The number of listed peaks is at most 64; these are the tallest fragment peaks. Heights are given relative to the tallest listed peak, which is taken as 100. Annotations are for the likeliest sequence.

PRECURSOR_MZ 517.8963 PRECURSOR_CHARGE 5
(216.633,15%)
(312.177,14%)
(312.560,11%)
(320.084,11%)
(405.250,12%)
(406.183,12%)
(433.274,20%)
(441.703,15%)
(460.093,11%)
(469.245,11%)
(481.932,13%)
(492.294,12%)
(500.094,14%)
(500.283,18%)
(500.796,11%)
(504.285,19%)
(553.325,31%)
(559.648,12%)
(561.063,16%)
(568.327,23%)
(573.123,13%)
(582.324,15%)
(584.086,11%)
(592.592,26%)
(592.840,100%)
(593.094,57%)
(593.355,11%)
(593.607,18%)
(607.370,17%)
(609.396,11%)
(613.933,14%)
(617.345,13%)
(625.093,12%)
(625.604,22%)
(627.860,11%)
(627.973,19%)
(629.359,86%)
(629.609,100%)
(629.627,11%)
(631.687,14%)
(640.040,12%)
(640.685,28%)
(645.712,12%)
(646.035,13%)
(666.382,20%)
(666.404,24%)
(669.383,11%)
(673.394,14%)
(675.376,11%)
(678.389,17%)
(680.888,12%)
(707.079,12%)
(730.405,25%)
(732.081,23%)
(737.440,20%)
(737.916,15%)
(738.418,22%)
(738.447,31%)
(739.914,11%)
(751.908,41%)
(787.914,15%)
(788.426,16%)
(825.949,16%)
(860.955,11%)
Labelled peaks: 312.18 is y2 +HR | 553.33 is y4 +LQ | 666.40 is y5 +L | 737.44 is y6 +A | 433.27 is y7 2+ +K | 627.86 is y10 2+ +QNF | 666.38 is b12 2+ | 730.41 is b13 2+ +Q | 860.96 is b15 2+ +NF | 640.69 is b17 3+ +KA | 678.39 is b18 3+ +L | 739.91 is y12-H2O 2+
Candidate: AFGRLSTSIRELQNFKALLQHR
Posterior probability: 90%
Modified residues: none; Monoisotopic mass: 2584.4350 Da; Error: +3.9 ppm; Bond coverage: 7 of 21; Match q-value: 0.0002; Species: Mus musculus; Order not fixed by the main ion series: A1-L12, N14-F15, L19-Q20, H21-R22

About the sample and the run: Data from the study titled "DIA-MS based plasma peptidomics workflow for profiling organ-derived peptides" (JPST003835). The biological source of the sample is Mus musculus. The sample: material: liver; extract: endogenous peptide extract. Protease treatment was omitted before the peptides were measured. The experiment used timsTOF HT as its mass spectrometer.